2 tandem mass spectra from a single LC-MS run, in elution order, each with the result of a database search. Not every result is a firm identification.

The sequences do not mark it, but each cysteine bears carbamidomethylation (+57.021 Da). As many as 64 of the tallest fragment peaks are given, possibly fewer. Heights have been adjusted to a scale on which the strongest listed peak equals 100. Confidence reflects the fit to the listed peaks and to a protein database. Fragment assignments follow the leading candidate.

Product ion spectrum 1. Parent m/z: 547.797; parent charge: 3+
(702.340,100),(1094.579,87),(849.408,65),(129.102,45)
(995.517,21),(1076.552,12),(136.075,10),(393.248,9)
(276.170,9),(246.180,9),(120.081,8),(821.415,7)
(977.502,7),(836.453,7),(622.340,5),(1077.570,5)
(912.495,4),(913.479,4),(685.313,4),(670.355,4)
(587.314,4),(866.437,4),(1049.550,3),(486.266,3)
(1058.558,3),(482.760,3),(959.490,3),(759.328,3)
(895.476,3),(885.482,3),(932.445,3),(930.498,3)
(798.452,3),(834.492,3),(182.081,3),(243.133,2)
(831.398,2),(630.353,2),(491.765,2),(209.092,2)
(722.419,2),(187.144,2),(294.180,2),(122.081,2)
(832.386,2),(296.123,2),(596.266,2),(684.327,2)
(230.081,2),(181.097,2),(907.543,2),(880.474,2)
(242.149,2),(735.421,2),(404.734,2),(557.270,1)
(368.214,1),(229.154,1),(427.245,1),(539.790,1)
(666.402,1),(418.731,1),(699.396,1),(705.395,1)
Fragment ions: no assignments
Plausible peptides: no reliable match

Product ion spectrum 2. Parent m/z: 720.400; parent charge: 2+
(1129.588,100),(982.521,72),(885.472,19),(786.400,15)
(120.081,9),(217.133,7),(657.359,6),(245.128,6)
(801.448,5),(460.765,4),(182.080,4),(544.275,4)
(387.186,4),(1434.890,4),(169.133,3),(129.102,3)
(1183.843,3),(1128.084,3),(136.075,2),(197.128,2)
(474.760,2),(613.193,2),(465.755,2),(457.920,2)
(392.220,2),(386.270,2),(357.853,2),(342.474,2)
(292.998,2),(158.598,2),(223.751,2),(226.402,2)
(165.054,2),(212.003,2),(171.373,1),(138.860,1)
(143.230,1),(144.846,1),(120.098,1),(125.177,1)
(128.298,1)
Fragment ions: no assignments
Plausible peptides: unidentified

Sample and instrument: The study looks for mycobacterial peptides presented by HLA molecules on THP-1 macrophages infected with BCG, to find new tuberculosis vaccine antigens. HLA class I (W6/32) peptides were eluted from infected cells under several conditions (live or heat-killed BCG, with or without IFN-gamma plus anti-IL10, harvested at 1 or 7 days). Each sample was split into two HPLC fraction pools. Sample details: organism: Homo sapiens infected with Mycobacterium bovis BCG; strain: THP-1; material: macrophage-like cells (PMA-differentiated); treatment: infection with BCG-GFP; extract: HLA class I-bound peptides (W6/32 immunoprecipitation); fraction: pooled odd HPLC fractions. Digestion enzyme: none used. MS/MS acquired on Orbitrap Fusion Lumos.